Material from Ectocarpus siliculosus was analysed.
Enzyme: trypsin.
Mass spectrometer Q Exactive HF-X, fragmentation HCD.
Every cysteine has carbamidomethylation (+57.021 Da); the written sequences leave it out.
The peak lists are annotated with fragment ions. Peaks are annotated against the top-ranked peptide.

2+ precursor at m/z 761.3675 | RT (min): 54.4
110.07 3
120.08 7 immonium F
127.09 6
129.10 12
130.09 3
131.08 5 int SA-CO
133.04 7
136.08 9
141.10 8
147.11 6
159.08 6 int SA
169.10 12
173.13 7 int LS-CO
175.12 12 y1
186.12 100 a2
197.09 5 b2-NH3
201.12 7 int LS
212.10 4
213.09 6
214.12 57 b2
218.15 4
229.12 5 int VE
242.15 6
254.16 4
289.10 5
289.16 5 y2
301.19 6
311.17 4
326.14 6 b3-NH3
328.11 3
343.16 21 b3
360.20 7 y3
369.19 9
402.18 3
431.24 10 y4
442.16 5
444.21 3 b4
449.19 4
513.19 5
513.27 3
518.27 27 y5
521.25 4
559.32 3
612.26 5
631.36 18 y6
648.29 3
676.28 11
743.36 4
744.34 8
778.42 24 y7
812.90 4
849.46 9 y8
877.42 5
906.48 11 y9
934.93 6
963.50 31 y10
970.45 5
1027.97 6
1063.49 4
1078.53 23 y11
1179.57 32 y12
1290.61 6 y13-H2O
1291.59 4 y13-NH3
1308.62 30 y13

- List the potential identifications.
  NVETDGGAFLSAANR - 0.99

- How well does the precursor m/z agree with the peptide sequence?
  The computed m/z is 761.3682; the error is therefore -1.0 ppm.

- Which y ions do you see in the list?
  y1, y2, y3, y4, y5, y6, y7, y8, y9, y10, y11, y12 and y13.

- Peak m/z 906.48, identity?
  The ion y9 accounts for m/z 906.48: the last 9 residues (GAFLSAANR), charge 1+.

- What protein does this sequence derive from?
  Phosphoribosyltransferase domain-containing protein (Esi_0051_0117, D7G3K6), residues 151 to 165.